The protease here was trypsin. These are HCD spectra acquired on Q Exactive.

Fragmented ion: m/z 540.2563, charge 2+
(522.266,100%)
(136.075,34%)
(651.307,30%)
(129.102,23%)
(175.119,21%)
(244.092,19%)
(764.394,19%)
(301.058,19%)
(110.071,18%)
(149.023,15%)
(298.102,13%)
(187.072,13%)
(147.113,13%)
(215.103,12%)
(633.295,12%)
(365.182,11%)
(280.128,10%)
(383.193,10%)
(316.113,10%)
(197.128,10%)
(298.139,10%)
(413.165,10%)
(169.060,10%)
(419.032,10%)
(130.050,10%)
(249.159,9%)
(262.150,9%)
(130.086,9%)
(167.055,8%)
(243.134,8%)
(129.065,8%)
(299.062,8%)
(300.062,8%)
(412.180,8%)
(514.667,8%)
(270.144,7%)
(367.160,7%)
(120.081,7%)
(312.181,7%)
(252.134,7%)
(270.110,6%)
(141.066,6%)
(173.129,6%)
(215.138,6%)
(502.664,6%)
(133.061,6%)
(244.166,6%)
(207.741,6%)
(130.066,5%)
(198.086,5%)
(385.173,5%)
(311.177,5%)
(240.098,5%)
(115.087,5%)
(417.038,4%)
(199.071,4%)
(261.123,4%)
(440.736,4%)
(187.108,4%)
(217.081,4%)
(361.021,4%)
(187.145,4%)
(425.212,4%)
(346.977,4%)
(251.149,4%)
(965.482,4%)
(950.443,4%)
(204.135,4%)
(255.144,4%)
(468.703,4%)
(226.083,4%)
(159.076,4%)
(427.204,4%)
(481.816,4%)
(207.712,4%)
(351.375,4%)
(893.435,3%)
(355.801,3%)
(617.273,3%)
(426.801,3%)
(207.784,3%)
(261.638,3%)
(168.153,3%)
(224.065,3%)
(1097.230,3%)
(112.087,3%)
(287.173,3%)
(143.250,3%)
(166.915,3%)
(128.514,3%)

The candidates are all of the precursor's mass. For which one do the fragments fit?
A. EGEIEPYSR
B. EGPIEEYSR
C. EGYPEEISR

Which one? A, EGEIEPYSR.

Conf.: 99%
Peaks accounted for: 112.087 [immonium R-NH3], 136.075 [immonium Y], 159.076 [a(2)+], 169.060 [b(2)-H2O+], 175.119 [y(1)+], 187.072 [b(2)+], 261.638 [y(4)++], 262.150 [y(2)+], 298.102 [b(3)-H2O+], 316.113 [b(3)+], 425.212 [y(3)+], 522.266 [y(4)+], 633.295 [y(5)-H2O+], 651.307 [y(5)+], 764.394 [y(6)+], 893.435 [y(7)+], 950.443 [y(8)+]